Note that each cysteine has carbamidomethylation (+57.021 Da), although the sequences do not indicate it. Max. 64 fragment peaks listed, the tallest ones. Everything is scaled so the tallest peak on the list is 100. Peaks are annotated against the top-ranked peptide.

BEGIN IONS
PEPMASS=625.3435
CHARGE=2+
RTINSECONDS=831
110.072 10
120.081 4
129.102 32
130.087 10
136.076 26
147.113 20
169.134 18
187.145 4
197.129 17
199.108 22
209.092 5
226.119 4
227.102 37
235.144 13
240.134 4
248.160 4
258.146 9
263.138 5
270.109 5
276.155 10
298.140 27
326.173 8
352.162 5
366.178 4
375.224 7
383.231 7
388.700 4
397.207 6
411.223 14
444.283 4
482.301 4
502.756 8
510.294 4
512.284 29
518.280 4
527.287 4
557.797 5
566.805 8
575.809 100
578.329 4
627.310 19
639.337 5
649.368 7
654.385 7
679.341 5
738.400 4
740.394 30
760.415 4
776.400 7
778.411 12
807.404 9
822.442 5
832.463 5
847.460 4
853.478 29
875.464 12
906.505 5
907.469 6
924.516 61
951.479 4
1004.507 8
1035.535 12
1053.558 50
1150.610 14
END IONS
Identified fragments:
mz,ion
147.113,y1
276.155,y2
375.224,y3
512.284,y4
627.310,y5
740.394,y6
853.478,y7
924.516,y8
1053.558,y9
527.287,y9 2+
1150.610,y10
575.809,y10 2+
197.129,b2
326.173,b3
397.207,b4
510.294,b5
738.400,b7
875.464,b8
129.102,y1-H2O
130.087,y1-NH3
258.146,y2-H2O
906.505,y8-H2O
518.280,y9-H2O 2+
566.805,y10-H2O 2+
169.134,a2
482.301,a5
199.108,int(PE-CO)
209.092,int(PE-H2O)
227.102,int(PE)
298.140,int(PEA)
352.162,int(DHV)
366.178,int(IDH)
411.223,int(PEAL)
639.337,int(PEALID)
110.072,H immonium
Sequence: VPEALIDHVEK
Certainty: confident
Mods: none | Formula: C56H92N14O18 | Calculated monoisotopic mass: 1248.6714 Da | Intensity explained: 77% | Bonds covered: 10 of 10 | Source protein: Acetyl-CoA hydrolase (ACH1, P32316) | Location: 50-60 | Taxon: Saccharomyces cerevisiae | Measured neutral mass: 1248.672 Da

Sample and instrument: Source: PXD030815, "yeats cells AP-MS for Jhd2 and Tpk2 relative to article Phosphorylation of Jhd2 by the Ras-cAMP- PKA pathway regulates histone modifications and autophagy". Derived from Saccharomyces cerevisiae. The sample: material: affinity-purified protein complexes from cell lysate; medium: YPD rich medium; time: grown to OD600 1.0; extract: anti-FLAG or IgG bead affinity purification, on-bead trypsin digest. The peptides come from proteins digested with trypsin. MS/MS on Q Exactive HF, fragmentation by HCD.